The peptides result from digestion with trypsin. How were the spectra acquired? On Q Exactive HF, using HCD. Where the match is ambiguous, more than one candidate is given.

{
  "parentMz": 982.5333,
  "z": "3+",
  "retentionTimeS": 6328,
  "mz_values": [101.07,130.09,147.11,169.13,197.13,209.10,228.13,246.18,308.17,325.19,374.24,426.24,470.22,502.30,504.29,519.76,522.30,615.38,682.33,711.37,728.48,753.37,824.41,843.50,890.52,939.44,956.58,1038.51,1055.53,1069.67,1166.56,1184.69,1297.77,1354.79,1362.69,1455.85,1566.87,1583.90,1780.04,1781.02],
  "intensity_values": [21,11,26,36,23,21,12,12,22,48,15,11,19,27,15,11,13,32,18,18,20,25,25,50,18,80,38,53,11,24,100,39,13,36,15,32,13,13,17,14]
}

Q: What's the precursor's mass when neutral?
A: 2944.578 Da, from (m/z − 1.00728) × 3.

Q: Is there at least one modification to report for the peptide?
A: Modifications to report: none.

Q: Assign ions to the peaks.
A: 147.11 (y1), 246.18 (y2), 374.24 (y3), 502.30 (y4), 615.38 (y5), 843.50 (y7), 956.58 (y8), 1069.67 (y9), 1184.69 (y10), 1297.77 (y11), 1354.79 (y12), 1455.85 (y13), 1583.90 (y14), 1780.04 (y16), 890.52 (y16++), 209.10 (b2), 308.17 (b3), 522.30 (b5), 682.33 (b7), 753.37 (b8), 824.41 (b9), 939.44 (b10), 470.22 (b10++), 1038.51 (b11), 519.76 (b11++), 1166.56 (b12), 1362.69 (b14), 130.09 (y1-NH3), 1566.87 (y14-NH3), 504.29 (b5-H2O), 169.13 (PV-CO internal), 197.13 (PV internal), 228.13 (VQ internal), 325.19 (VQP internal), 426.24 (PVQT internal), 101.07 (imm(Q))

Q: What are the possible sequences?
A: AHVTLGCAADVQPVQTGLDLLDILQQVK, probability 0.99

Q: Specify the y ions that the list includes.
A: y1, y2, y3, y4, y5, y7, y8, y9, y10, y11, y12, y13, y14 and y16.